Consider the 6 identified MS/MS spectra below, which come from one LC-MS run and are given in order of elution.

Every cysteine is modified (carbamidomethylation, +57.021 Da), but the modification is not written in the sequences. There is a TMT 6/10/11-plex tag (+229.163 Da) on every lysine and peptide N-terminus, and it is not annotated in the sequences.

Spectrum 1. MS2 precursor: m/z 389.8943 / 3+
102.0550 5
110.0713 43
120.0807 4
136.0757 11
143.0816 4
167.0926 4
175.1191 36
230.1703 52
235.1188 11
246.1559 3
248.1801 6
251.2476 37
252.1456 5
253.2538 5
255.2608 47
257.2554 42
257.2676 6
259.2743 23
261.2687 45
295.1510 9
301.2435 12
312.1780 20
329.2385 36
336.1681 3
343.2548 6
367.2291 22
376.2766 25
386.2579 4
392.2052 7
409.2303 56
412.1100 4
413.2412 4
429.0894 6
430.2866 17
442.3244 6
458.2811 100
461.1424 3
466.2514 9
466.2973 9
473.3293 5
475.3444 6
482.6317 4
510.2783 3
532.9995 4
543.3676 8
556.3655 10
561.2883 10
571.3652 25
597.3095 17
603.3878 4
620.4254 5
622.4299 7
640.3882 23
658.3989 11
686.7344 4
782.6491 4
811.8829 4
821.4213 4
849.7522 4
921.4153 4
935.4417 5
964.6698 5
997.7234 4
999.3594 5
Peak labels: y1 175.1191 | y2 312.1780 | y3 409.2303 | y4 510.2783 | y5 597.3095 | b1 329.2385 | b2 458.2811 | b3 571.3652 | b4 658.3989 | y2-NH3 295.1510 | y3-NH3 392.2052 | y7-H2O 821.4213 | b4-H2O 640.3882 | a1 301.2435 | a2 430.2866 | a3 543.3676 | int. PH 235.1188 | int. TPH 336.1681 | imm E 102.0550 | imm H 110.0713 | tag ion 230.1703
Candidate: VEISTPHR [0.99]
Modified residues: only the fixed ones
Mass error: +0.0 ppm
Share of listed intensity explained: 54%
Bond coverage: 7 of 7
From protein: Uncharacterized protein (MGAL_10B029061, A0A8B6CEW4)
Precursor neutral mass: 1166.661 Da

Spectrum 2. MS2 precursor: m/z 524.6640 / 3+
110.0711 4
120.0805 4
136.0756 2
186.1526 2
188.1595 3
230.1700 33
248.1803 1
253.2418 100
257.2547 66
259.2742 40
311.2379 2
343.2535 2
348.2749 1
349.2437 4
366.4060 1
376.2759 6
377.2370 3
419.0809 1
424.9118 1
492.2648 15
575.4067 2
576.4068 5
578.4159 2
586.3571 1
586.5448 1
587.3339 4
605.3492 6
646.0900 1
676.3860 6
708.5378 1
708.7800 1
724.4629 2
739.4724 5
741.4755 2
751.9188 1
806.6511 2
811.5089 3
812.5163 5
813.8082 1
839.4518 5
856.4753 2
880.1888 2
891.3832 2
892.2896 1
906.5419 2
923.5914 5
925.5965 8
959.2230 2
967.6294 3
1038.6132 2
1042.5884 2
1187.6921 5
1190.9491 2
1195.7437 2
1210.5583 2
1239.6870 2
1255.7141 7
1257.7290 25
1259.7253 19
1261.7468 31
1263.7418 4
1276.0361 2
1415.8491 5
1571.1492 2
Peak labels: y1 376.2759 | y4 967.6294 | y6 1195.7437 | b1 377.2370 | b2 492.2648 | b3 605.3492 | b4 676.3860 | b5 839.4518 | b3-H2O 587.3339 | a1 349.2437 | imm F 120.0805 | imm Y 136.0756 | tag ion 230.1700
Candidate: FDLAYKK [0.90]
Modified residues: only the fixed ones
Mass error: +0.6 ppm
Share of listed intensity explained: 19%
Bond coverage: 6 of 6
Precursor neutral mass: 1570.970 Da

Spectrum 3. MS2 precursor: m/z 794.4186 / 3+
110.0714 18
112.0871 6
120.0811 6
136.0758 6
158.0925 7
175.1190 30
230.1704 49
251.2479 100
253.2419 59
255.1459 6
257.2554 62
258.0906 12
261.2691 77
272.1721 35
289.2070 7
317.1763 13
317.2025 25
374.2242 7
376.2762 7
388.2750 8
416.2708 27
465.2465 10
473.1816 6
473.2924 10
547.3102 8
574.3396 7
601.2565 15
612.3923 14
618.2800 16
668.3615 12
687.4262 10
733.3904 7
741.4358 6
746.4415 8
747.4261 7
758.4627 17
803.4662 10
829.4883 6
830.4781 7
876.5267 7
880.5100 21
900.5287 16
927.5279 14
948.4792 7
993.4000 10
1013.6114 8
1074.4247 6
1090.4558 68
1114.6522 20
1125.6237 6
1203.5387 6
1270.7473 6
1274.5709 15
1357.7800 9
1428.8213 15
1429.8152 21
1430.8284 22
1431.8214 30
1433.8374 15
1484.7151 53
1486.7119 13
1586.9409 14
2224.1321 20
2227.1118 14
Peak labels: y1 175.1190 | y4 618.2800 | y7 993.4000 | y8 1090.4558 | y9 1203.5387 | y10 1274.5709 | y12 1484.7151 | b1 317.2025 | b2 416.2708 | b4 612.3923 | b5 741.4358 | y1-NH3 158.0925 | y4-NH3 601.2565 | b6-NH3 880.5100 | a1 289.2070 | a2 388.2750 | int. PCNT 473.1816 | imm R-NH3 112.0871 | tag ion 230.1704
Candidate: SVPVERPLAIPCNTPCWR [0.99]
Modified residues: only the fixed ones
Mass error: -0.3 ppm
Share of listed intensity explained: 33%
Bond coverage: 11 of 17
From protein: Telomerase protein component 1 (MGAL_10B058065, A0A8B6GUY8)
Precursor neutral mass: 2380.234 Da

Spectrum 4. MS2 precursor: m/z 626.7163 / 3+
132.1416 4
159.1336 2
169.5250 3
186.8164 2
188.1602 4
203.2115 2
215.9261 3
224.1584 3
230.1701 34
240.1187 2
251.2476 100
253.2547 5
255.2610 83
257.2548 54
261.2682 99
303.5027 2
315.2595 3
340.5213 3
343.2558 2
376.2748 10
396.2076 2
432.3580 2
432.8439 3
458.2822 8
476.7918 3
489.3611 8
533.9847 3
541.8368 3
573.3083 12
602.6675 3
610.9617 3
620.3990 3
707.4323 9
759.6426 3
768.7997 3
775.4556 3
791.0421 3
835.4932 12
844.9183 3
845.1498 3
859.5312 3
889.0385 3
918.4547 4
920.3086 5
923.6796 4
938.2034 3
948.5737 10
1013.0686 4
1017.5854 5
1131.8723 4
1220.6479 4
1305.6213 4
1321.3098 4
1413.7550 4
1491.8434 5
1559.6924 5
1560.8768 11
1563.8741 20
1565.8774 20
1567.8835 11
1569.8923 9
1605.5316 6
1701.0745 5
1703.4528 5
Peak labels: y1 376.2748 | y2 489.3611 | y3 620.3990 | y4 707.4323 | y5 835.4932 | y6 948.5737 | b1 343.2558 | b2 458.2822 | b3 573.3083 | a1 315.2595 | tag ion 230.1701
Candidate: IDDKIQSMLK [0.90]
Modified residues: only the fixed ones
Mass error: +0.3 ppm
Share of listed intensity explained: 17%
Bond coverage: 9 of 9
From protein: phenylalanine--tRNA ligase (MGAL_10B027960, A0A8B6EBF2)
Precursor neutral mass: 1877.127 Da

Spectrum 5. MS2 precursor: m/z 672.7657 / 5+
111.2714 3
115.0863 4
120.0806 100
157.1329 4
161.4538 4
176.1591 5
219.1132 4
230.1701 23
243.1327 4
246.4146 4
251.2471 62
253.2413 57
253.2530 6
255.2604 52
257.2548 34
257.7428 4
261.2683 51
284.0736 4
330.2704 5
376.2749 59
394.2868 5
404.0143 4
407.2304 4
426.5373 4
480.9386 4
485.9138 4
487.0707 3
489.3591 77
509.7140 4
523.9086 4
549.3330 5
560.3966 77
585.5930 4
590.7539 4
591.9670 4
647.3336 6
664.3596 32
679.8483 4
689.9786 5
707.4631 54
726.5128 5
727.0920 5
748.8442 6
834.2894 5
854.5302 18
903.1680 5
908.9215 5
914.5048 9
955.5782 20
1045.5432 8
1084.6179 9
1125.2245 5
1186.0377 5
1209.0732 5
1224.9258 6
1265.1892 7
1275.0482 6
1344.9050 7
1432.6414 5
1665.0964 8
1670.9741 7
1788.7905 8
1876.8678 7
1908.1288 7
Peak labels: y1 376.2749 | y2 489.3591 | y3 560.3966 | y4 707.4631 | y5 854.5302 | y6 955.5782 | y7 1084.6179 | b2 549.3330 | b3 664.3596 | b3-NH3 647.3336 | int. FA 219.1132 | int. LE 243.1327 | imm F 120.0806 | tag ion 230.1701
Candidate: YRDPNERPGDFDNKLETFFALK [0.90]
Modified residues: only the fixed ones
Mass error: +0.1 ppm
Share of listed intensity explained: 50%
Bond coverage: 9 of 21
From protein: Adenylate/nucleoside-diphosphate kinase (MGAL_10B006334, A0A8B6FU46)
Precursor neutral mass: 3358.792 Da

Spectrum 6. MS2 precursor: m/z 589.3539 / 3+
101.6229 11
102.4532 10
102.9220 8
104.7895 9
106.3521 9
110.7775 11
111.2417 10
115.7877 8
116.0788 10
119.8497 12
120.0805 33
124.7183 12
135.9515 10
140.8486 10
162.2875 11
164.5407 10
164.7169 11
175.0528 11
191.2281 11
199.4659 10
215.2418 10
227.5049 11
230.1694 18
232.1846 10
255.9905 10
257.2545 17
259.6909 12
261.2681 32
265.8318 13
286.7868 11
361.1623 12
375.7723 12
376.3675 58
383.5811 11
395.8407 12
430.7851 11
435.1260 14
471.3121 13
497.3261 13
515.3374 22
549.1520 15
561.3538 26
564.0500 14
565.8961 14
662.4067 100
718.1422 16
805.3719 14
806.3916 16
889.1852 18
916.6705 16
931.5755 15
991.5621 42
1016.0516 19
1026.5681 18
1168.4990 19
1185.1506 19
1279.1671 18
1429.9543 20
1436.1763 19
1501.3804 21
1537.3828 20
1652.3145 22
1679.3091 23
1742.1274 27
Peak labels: y3 561.3538 | b3 515.3374 | b4 662.4067 | b7 991.5621 | b3-H2O 497.3261 | imm F 120.0805 | tag ion 230.1694
Candidate: ALTFITDITNAK [0.90]
Modified residues: only the fixed ones
Mass error: +0.4 ppm
Share of listed intensity explained: 23%
Bond coverage: 4 of 11
From protein: Dynein heavy chain, axonemal (MGAL_10B040134, A0A8B6GK18)
Precursor neutral mass: 1765.040 Da

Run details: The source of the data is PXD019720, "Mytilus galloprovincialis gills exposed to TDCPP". The sample was obtained from Mytilus galloprovincialis. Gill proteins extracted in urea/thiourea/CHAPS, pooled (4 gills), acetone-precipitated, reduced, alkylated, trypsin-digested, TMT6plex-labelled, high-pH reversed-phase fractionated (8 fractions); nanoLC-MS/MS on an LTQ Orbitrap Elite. Experimental condition: run type: fraction series; material: gills; mixed conditions: control, solvent control (acetone) and TDCPP 10 µg/L at 7 and 28 days; extract: high pH reversed-phase peptide fraction; fraction: fraction 7. Cleavage enzyme: trypsin. Mass spectrometer: LTQ Orbitrap Elite.